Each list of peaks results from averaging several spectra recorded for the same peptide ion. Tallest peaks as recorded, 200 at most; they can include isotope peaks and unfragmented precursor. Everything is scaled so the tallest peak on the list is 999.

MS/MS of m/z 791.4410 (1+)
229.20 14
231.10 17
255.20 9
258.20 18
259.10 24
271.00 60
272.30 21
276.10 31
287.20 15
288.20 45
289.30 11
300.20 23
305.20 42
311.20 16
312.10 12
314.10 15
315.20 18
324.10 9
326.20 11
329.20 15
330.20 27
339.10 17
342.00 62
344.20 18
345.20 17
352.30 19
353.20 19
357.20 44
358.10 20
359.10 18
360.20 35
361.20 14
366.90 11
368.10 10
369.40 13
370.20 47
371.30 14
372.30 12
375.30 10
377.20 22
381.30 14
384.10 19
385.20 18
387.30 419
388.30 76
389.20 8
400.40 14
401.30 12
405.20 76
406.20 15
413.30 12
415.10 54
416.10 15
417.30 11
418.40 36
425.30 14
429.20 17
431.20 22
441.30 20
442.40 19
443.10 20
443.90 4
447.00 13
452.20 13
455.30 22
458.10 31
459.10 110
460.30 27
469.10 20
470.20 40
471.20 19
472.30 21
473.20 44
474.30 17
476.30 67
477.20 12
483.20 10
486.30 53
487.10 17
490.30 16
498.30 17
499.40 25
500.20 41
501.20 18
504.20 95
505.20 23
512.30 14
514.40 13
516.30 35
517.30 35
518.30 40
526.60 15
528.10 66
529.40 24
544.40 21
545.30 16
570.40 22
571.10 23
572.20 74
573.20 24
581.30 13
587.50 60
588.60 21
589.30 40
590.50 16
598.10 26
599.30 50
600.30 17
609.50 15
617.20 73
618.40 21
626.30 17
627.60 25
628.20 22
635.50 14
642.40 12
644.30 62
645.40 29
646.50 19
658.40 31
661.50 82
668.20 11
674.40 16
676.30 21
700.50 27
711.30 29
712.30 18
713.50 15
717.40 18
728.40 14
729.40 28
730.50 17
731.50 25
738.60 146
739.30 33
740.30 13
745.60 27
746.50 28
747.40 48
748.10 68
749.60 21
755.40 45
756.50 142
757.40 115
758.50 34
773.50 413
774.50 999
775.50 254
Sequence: FGAEVLR
P(correct): 0.99
Explained intensity: 31%
Source protein: NADH-quinone oxidoreductase subunit B (nuoB, P0AFC7)
Position in protein: 81-87
Organism: Escherichia coli
Order taken from the database: F1-V5, L6-R7
Matched peaks:
m/z 387.30: y3 or b4-H2O
m/z 504.20: b5
m/z 505.20: b5+i
m/z 773.50: precursor-H2O
m/z 774.50: precursor-NH3

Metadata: The sample material stems from Escherichia coli. Fragmentation technique: CID. Fragment masses are of low resolution, good to about 0.5 m/z.